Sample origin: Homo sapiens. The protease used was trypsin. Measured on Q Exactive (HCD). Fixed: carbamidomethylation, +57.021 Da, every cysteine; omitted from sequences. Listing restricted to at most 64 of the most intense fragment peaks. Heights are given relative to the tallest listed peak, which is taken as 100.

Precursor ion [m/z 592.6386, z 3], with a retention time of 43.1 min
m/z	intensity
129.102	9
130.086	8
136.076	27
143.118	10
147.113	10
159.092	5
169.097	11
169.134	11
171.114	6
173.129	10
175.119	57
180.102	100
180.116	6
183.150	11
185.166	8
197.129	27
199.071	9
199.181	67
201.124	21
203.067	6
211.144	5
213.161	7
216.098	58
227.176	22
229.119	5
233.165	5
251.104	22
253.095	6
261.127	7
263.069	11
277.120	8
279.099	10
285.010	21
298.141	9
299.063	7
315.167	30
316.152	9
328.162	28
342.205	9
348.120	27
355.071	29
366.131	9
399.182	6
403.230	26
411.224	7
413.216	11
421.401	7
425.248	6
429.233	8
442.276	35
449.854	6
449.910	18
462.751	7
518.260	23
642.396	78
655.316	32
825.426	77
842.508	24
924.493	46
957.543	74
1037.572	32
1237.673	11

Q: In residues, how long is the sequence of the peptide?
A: Peptide length = 15 residues.

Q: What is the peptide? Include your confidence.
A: LM(ox)DYSLLVGIHDVER (confidence 0.99)

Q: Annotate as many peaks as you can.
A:
| m/z | ion |
|---|---|
| 136.076 | imm(Y) |
| 175.119 | y1 |
| 197.129 | b2-CH4SO |
| 261.127 | b2 |
| 328.162 | y5++ |
| 348.120 | internal DYS-H2O |
| 366.131 | internal DYS |
| 403.230 | y3 |
| 413.216 | y7++ |
| 462.751 | y8++ |
| 518.260 | y4 |
| 655.316 | y5 |
| 825.426 | y7 |
| 924.493 | y8 |
| 1037.572 | y9 |

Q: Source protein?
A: Phosphatidylinositol 5-phosphate 4-kinase type-2 alpha (PIP4K2A, P48426), residues 271 to 285.